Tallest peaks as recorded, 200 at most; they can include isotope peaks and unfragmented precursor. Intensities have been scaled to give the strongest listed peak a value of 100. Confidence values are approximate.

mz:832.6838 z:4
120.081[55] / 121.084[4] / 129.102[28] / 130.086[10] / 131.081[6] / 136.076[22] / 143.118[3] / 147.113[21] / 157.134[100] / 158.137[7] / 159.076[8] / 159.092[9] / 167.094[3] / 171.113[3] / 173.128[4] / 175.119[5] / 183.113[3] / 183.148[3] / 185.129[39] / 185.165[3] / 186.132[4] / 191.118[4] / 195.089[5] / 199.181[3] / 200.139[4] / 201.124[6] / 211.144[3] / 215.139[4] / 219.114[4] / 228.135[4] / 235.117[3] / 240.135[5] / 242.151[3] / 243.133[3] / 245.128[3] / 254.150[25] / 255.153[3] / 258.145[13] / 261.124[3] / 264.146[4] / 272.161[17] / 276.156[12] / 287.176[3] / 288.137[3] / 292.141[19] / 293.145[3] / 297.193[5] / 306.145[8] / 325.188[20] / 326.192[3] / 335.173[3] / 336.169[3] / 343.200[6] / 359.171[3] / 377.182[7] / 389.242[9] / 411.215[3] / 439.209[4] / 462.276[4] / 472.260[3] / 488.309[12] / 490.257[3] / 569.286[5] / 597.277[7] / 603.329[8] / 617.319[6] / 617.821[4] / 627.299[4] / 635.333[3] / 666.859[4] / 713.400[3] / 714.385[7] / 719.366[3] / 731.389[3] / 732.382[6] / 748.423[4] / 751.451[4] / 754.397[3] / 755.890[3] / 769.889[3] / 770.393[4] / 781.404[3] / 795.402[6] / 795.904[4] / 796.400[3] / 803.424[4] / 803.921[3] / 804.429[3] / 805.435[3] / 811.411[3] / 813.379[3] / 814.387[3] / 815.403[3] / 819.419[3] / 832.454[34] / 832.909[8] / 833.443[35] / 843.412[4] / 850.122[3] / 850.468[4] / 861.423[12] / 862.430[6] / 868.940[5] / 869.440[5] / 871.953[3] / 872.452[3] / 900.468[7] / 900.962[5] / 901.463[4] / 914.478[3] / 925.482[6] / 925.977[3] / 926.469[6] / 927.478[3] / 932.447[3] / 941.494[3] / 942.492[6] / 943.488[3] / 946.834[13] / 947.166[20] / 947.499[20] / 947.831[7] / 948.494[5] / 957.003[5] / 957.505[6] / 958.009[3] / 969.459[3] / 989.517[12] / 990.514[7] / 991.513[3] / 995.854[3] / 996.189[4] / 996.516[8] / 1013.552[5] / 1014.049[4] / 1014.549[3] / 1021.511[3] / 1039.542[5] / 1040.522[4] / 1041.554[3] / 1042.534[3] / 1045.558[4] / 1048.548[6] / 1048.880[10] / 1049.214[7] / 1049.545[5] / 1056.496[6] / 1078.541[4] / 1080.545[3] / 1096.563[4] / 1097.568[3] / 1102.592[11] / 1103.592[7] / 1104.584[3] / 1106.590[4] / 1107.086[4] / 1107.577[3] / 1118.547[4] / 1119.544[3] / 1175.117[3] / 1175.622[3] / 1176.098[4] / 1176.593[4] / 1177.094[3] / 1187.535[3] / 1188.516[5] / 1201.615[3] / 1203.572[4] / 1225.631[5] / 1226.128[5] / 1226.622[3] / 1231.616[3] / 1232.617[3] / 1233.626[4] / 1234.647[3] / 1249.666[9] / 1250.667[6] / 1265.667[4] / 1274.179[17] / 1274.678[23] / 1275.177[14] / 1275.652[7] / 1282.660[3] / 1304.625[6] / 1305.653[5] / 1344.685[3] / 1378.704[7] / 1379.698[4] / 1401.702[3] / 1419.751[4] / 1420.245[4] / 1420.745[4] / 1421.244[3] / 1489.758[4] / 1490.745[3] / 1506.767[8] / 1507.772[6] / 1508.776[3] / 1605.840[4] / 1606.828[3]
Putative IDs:
  ALSAFPGHPTHWLLGHVQEFLKEEDVLEK, 0.99
Modifications: none | Error: -0.8 ppm | Bonds covered: 26 of 28 | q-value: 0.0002 | Neutral mass: 3326.706 Da
Peak identities: y1 = 147.113 | y2 = 276.156 | y3 = 389.242 | y4 = 488.309 | y5 = 603.329 | y6 = 732.382 | y7 = 861.423 | y8 = 989.517 | y9 = 1102.592 | y10 = 1249.666 | y11 = 1378.704 | y12 = 1506.767 | y13 = 1605.840 | y13 2+ = 803.424 | y14 2+ = 871.953 | y15 2+ = 900.468 | y16 2+ = 957.003 | y17 2+ = 1013.552 | y18 2+ = 1106.590 | y19 2+ = 1175.117 | y20 2+ = 1225.631 | y21 2+ = 1274.179 | y23 3+ = 914.478 | y24 2+ = 1419.751 | y24 3+ = 946.834 | y25 3+ = 995.854 | y27 3+ = 1048.548 | b2 = 185.129 | b3 = 272.161 | b4 = 343.200 | b5 = 490.257 | b8 = 781.404 | y1-H2O = 129.102 | y1-NH3 = 130.086 | y2-H2O = 258.145 | y7-H2O = 843.412 | y12-NH3 = 1489.758 | y21-NH3 2+ = 1265.667 | b3-H2O = 254.150 | b4-H2O = 325.188 | b5-H2O = 472.260 | b14-H2O 2+ = 755.890 | a2 = 157.134 | a5 = 462.276 | internal SA-CO = 131.081 | internal LG-CO = 143.118 | internal SA = 159.076 | internal GH-CO = 167.094 | internal LG = 171.113 | internal LS-CO = 173.128 | internal LS-H2O = 183.113 | internal AF-CO = 191.118 | internal GH = 195.089 | internal VQ-CO = 200.139 | internal LS = 201.124 | internal LE-CO = 215.139 | internal AF = 219.114 | internal VQ = 228.135 | internal HP = 235.117 | internal LE = 243.133 | internal FP = 245.128 | internal SAF-H2O = 288.137 | internal PGH = 292.141 | internal SAF = 306.145 | internal HPT = 336.169 | internal FPGH = 439.209 | internal PGHPTH = 627.299 | internal PTHWL = 635.333 | imm. F = 120.081 | imm. W = 159.092 | imm. F iso1 = 121.084 | a2 iso1 = 158.137 | b2 iso1 = 186.132 | b3-H2O iso1 = 255.153 | internal PGH iso1 = 293.145 | b4-H2O iso1 = 326.192 | y13 2+ iso1 = 803.921 | y13 2+ iso2 = 804.429 | y7 iso1 = 862.430 | y14 2+ iso1 = 872.452 | y15 2+ iso1 = 900.962 | y15 2+ iso2 = 901.463 | y24 3+ iso1 = 947.166 | y24 3+ iso2 = 947.499 | y24 3+ iso3 = 947.831 | y16 2+ iso1 = 957.505 | y16 2+ iso2 = 958.009 | y8 iso1 = 990.514 | y8 iso2 = 991.513 | y25 3+ iso1 = 996.189 | y25 3+ iso2 = 996.516 | y17 2+ iso1 = 1014.049 | y17 2+ iso2 = 1014.549 | y27 3+ iso1 = 1048.880 | y27 3+ iso2 = 1049.214 | y27 3+ iso3 = 1049.545 | y9 iso1 = 1103.592 | y18 2+ iso1 = 1107.086 | y19 2+ iso1 = 1175.622 | y20 2+ iso1 = 1226.128 | y20 2+ iso2 = 1226.622 | y10 iso1 = 1250.667 | y21 2+ iso1 = 1274.678 | y21 2+ iso2 = 1275.177 | y11 iso1 = 1379.698 | y24 2+ iso1 = 1420.245 | y24 2+ iso2 = 1420.745 | y24 2+ iso3 = 1421.244 | y12 iso1 = 1507.772 | y12 iso2 = 1508.776

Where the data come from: The origin of the sample is Gallus gallus. Sample conditions: material: enrichment culture cell pellet from caecal digesta; treatment: 13C-labelled myo-inositol, 1 mM; dose: 1 mM; time: 8 hour incubation; medium: anaerobic minimal medium, 39 °C. The peptides come from proteins digested with trypsin. The mass spectrometer used was Q Exactive HF, with HCD as the fragmentation method.